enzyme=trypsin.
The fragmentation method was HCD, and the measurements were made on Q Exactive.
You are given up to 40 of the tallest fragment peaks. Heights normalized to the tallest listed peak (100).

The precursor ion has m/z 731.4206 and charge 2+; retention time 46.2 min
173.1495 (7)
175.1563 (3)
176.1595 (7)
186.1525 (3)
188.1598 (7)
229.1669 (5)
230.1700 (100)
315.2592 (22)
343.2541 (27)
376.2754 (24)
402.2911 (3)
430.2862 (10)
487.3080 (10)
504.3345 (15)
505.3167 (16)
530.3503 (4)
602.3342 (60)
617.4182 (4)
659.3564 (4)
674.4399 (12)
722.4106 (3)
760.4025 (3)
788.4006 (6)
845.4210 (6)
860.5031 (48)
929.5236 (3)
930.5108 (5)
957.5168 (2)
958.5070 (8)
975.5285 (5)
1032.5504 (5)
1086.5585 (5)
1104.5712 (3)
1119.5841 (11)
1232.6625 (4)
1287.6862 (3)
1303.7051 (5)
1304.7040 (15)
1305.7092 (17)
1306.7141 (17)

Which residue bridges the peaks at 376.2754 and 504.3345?
The spacing of 128.0591 matches glutamine (Q), whose residue mass is 128.0586.

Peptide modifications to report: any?
Yes, record a TMT 6/10/11-plex tag on the N-terminus, deamidation on N4 and a TMT 6/10/11-plex tag on K10.

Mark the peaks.
cleaved tag = 230.17 | a_1+ = 315.26 | b_1+ = 343.25 | y_1+ = 376.28 | a_2+ = 402.29 | b_2+ = 430.29 | b_3+ = 487.31 | y_2+ = 504.33 | b_4+ = 602.33 | y_3+ = 617.42 | b_5+ = 659.36 | y_4+ = 674.44 | precursor-H2O++ = 722.41 | a_6+ = 760.40 | b_6+ = 788.40 | b_7+ = 845.42 | y_6+ = 860.50 | a_8+ = 930.51 | y_7-H2O+ = 957.52 | b_8+ = 958.51 | y_7+ = 975.53 | y_8+ = 1032.55 | b_9+ = 1086.56 | y_9+ = 1119.58

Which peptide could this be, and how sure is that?
[+229.1629]-LSGN[+0.9840]GEGLQK[+229.1629], confident, 99%

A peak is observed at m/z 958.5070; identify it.
You are looking at b_8+ at m/z 958.5070, which corresponds to the first 8 residues (LSGNGEGL), charge 1+.